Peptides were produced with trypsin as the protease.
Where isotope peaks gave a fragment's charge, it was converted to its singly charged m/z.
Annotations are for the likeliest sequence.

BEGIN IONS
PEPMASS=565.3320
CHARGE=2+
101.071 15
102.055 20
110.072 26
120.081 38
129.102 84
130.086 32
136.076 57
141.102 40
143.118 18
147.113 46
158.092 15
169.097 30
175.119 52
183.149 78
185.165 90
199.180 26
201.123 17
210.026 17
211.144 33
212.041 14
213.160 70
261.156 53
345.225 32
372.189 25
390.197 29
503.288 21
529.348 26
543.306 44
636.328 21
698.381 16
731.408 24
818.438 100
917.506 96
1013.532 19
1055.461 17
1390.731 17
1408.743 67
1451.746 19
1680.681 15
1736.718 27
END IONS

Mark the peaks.
175.119,y1
529.348,y5
731.408,y7
818.438,y8
917.506,y9
213.160,b2
158.092,y1-NH3
185.165,a2

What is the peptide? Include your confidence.
VLVSSDAAVIR [99%]

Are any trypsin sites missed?
Zero.